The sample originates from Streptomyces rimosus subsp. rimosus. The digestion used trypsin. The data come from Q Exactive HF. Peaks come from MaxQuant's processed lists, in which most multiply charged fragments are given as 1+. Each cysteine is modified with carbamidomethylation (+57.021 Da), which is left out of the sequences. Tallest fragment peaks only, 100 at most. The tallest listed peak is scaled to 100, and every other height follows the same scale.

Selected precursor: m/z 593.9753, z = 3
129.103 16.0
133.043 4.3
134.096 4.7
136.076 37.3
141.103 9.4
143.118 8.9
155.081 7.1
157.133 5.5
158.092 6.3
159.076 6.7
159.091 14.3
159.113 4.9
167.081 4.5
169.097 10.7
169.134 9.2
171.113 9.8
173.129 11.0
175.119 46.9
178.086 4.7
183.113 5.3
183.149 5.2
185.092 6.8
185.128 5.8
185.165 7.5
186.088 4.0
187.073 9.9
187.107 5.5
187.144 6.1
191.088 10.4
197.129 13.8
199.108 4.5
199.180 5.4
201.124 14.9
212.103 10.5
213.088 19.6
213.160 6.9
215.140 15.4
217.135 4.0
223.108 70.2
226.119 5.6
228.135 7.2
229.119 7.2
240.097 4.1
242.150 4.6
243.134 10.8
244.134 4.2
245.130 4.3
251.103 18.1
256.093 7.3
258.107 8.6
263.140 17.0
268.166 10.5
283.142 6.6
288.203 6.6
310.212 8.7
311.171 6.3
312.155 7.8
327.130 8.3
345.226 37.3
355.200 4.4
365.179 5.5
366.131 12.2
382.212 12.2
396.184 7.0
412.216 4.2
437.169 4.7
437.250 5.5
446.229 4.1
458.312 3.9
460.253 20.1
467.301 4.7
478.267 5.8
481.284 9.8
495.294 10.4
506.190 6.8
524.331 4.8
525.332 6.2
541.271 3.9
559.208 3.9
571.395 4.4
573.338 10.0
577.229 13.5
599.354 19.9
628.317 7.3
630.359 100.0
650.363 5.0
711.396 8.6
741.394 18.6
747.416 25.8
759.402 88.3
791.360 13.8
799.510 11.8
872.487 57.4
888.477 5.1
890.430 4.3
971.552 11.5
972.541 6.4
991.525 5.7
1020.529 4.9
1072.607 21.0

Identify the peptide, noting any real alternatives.
SYDASAITVLEGLDAVR
How sure: 0.99

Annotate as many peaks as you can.
| m/z | ion |
|---|---|
| 175.119 | y1 |
| 345.226 | y3 |
| 460.253 | y4 |
| 573.338 | y5 |
| 630.359 | y6 |
| 759.402 | y7 |
| 872.487 | y8 |
| 971.552 | y9 |
| 1072.607 | y10 |
| 251.103 | b2 |
| 366.131 | b3 |
| 437.169 | b4 |
| 158.092 | y1-NH3 |
| 741.394 | y7-H2O |
| 506.190 | b5-H2O |
| 577.229 | b6-H2O |
| 791.360 | b8-H2O |
| 890.430 | b9-H2O |
| 223.108 | a2 |
| 143.118 | GL-CO internal |
| 157.133 | AI-CO internal |
| 159.076 | AS internal |
| 171.113 | GL internal |
| 173.129 | TV-CO internal |
| 183.113 | TV-H2O internal |
| 185.128 | AI internal |
| 185.165 | VL-CO internal |
| 187.073 | DA internal |
| 187.144 | IT-CO internal |
| 197.129 | IT-H2O internal |
| 201.124 | TV internal |
| 213.160 | VL internal |
| 215.140 | IT internal |
| 229.119 | LD internal |
| 243.134 | LE internal |
| 136.076 | imm(Y) |

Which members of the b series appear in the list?
b2, b3 and b4.

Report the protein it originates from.
DNA gyrase subunit B (gyrBR2, A0ABY3Z3I6), residues 40 to 56.